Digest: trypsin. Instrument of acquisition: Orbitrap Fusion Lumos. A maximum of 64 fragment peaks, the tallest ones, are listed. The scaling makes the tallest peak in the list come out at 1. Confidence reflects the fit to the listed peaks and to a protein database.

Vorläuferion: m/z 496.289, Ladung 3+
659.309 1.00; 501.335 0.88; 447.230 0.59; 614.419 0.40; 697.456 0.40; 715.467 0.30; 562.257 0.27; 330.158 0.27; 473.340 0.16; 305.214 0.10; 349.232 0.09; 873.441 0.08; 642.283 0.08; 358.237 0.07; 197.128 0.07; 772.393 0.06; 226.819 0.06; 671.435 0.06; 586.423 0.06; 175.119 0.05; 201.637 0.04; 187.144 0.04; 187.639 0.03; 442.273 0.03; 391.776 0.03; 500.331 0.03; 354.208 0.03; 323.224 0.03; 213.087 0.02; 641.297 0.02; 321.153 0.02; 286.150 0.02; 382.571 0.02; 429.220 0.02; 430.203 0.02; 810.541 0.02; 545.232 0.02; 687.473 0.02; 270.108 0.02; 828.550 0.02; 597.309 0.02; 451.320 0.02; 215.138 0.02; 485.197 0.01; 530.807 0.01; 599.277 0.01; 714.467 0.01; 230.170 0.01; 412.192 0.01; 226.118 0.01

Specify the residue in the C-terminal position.
It is arginine (R).

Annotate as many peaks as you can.
175.119 y1 +R
447.230 y4 +GSQ
562.257 y5 +D
659.309 y6 +P
330.158 y6^2
772.393 y7 +L
873.441 y8 +T
501.335 b2 +[TMTpro]-PV
614.419 b3 +I
715.467 b4 +T
828.550 b5 +L
286.150 y2-NH3
429.220 y4-H2O
430.203 y4-NH3
545.232 y5-NH3
641.297 y6-H2O
642.283 y6-NH3
321.153 y6-H2O^2
697.456 b4-H2O
810.541 b5-H2O
473.340 a2
586.423 a3
687.473 a4
187.144 int IT-CO
197.128 int IT-H2O
213.087 int PD
215.138 int IT
270.108 int PDG
485.197 int PDGSQ
305.214 intact tag

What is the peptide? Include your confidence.
1) [TMTpro]-PVITLPDGSQR (high, 99%)

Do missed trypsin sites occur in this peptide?
No missed sites.

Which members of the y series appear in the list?
y1, y4, y5, y6, y7 and y8.

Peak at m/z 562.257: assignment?
Ion y5 is the peak at m/z 562.257: the last 5 residues (DGSQR), charge 1+.